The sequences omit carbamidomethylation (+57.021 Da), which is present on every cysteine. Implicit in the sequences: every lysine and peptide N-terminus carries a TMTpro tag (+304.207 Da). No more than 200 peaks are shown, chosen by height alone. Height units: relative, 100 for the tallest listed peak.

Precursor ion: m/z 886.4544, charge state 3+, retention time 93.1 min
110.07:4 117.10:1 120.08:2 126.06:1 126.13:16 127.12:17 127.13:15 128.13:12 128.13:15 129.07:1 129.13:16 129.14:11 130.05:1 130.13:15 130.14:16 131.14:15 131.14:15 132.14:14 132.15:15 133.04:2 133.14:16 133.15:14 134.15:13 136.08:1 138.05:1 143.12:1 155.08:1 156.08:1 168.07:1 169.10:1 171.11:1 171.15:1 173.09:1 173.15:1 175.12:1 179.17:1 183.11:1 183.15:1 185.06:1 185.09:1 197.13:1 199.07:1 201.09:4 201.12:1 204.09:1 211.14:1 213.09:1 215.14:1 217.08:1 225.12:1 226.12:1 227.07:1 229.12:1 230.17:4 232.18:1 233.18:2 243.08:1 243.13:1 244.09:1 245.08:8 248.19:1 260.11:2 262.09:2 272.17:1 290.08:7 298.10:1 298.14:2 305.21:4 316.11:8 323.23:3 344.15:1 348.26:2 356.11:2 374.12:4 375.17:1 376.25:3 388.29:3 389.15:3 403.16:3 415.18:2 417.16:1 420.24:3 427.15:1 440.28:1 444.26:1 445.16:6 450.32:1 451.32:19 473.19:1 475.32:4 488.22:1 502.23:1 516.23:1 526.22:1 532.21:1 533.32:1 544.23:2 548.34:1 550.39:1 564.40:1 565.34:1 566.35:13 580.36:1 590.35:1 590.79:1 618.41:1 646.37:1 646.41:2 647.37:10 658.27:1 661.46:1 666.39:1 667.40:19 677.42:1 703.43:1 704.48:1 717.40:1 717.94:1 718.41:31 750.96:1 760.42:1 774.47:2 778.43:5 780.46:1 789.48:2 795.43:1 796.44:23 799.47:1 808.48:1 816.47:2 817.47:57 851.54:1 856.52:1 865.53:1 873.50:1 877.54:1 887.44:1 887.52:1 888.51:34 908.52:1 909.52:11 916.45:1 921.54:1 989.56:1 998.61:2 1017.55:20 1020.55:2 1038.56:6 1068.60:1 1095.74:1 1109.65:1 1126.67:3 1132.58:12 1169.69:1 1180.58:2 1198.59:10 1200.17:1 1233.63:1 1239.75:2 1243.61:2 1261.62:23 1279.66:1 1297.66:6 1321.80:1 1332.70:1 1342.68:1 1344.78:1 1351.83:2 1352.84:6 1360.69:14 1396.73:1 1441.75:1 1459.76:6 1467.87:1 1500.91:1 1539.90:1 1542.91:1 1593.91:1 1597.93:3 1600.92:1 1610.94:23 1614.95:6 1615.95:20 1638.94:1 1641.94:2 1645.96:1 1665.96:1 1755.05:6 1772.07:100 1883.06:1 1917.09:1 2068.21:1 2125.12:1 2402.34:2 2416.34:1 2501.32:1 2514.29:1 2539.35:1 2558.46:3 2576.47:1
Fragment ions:
- 126.13: reporter ion
- 127.12: reporter ion
- 127.13: reporter ion
- 128.13: reporter ion
- 128.13: reporter ion
- 129.13: reporter ion
- 129.14: reporter ion
- 130.13: reporter ion
- 130.14: reporter ion
- 131.14: reporter ion
- 131.14: reporter ion
- 132.14: reporter ion
- 132.15: reporter ion
- 133.04: immonium C(cam)
- 133.14: reporter ion
- 133.15: reporter ion
- 134.15: reporter ion
- 143.12: int. AV-CO
- 171.11: int. AV
- 173.09: int. AE-CO
- 199.07: int. TD-H2O
- 201.09: int. AE
- 201.12: int. EV-CO
- 215.14: int. EI-CO
- 217.08: int. TD
- 225.12: int. EI-H2O
- 227.07: int. ED-H2O
- 229.12: int. EV
- 243.13: int. EI
- 244.09: int. GDA
- 245.08: int. ED
- 260.11: int. VC
- 262.09: int. CE-CO
- 290.08: int. CE
- 298.10: int. AED-H2O
- 305.21: tag ion
- 316.11: int. AED
- 344.15: int. DEV
- 348.26: a1
- 356.11: int. EDE-H2O
- 374.12: int. EDE
- 376.25: b1
- 389.15: int. VCE
- 403.16: int. CEI
- 415.18: int. VAED
- 445.16: int. AEDE
- 451.32: y1
- 473.19: int. EDEV
- 475.32: b2
- 488.22: int. EVVC
- 502.23: int. VCEI
- 532.21: int. CEIE
- 548.34: y2-H2O
- 566.35: y2
- 590.79: y7-H2O 2+
- 647.37: b4
- 667.40: y3
- 718.41: b5
- 778.43: y4-H2O
- 789.48: a6
- 796.44: y4
- 799.47: b6-H2O
- 817.47: b6
- 888.51: b7
- 909.52: y5
- 989.56: a8
- 1017.55: b8
- 1020.55: y6-H2O
- 1038.56: y6
- 1132.58: b9
- 1180.58: y7-H2O
- 1198.59: y7
- 1233.63: a10
- 1243.61: b10-H2O
- 1261.62: b10
- 1279.66: y8-H2O
- 1297.66: y8
- 1332.70: a11
- 1342.68: b11-H2O
- 1360.69: b11
- 1396.73: y9
- 1441.75: b12-H2O
- 1459.76: b12
First choice: AVGDAVAEDEVVCEIETDK
Match confidence: 0.99
Modifications: only the fixed ones
Chemical formula: C100[13C]14H187N23[15N]4O42S
Monoisotopic mass: 2656.3399 Da
Precursor error: +0.6 ppm
Intensity explained: 70%
Cleavages seen: 17 of 18
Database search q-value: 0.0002
Protein: Dihydrolipoyllysine-residue succinyltransferase component of 2-oxoglutarate dehydrogenase complex, mitochondrial (Dlst, Q01205)
Taxon: Rattus norvegicus
Observed mass: 2656.341 Da
Stretches of unproven order: G3-D4

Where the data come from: The material is from Rattus norvegicus. Sample details: material: hippocampus; time: young adult (8 weeks old at start); tmt mix: ethanol gavage and water gavage rats; fraction: 5. Proteolysis: trypsin. Spectrometer: Q Exactive HF.